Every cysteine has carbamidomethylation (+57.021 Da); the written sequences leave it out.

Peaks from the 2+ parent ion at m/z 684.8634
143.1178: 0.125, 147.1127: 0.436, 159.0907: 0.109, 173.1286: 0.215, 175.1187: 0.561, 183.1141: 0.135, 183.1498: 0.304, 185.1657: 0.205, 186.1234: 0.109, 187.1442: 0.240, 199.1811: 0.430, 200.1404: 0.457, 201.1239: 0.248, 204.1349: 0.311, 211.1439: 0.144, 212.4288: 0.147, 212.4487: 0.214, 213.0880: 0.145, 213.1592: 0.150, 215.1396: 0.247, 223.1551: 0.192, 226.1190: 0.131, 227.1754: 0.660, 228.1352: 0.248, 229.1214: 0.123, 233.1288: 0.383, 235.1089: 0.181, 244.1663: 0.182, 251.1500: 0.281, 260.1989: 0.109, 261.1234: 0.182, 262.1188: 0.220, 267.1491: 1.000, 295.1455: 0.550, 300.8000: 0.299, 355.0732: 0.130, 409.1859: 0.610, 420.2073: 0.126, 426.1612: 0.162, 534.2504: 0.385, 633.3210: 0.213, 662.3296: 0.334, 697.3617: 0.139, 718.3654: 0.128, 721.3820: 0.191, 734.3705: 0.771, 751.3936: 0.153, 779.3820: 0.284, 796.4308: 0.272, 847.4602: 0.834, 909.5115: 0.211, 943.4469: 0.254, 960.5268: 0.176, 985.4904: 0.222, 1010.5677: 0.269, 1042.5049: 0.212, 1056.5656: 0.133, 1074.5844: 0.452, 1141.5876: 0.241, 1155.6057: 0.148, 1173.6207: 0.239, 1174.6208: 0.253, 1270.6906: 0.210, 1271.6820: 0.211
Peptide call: FFNILTVNTDGK
Conf.: 0.99
Cleavages seen: 9 of 11; From protein: Gamma-glutamyl hydrolase (Ggh, Q62867); Location: 212-223; Species: Rattus norvegicus; Precursor neutral mass: 1367.712 Da; Order not shown by the fragments: T9-D10
Fragment ions:
| m/z | ion |
|---|---|
| 147.1127 | y1 |
| 186.1234 | y2-H2O |
| 204.1349 | y2 |
| 267.1491 | a2 |
| 295.1455 | b2 |
| 409.1859 | b3 |
| 420.2073 | y4 |
| 534.2504 | y5 |
| 633.3210 | y6 |
| 734.3705 | y7 |
| 847.4602 | y8 |
| 960.5268 | y9 |
| 1056.5656 | y10-H2O |
| 1074.5844 | y10 |

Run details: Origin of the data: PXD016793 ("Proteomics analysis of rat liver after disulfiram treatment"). Source organism: Rattus norvegicus. Experimental condition: strain: Sprague-Dawley; material: liver; treatment: disulfiram; dose: 100 mg/kg body weight; medium: standard diet; time: 12 weeks. enzyme=trypsin. Tandem mass spectra were obtained on Q Exactive by means of HCD fragmentation.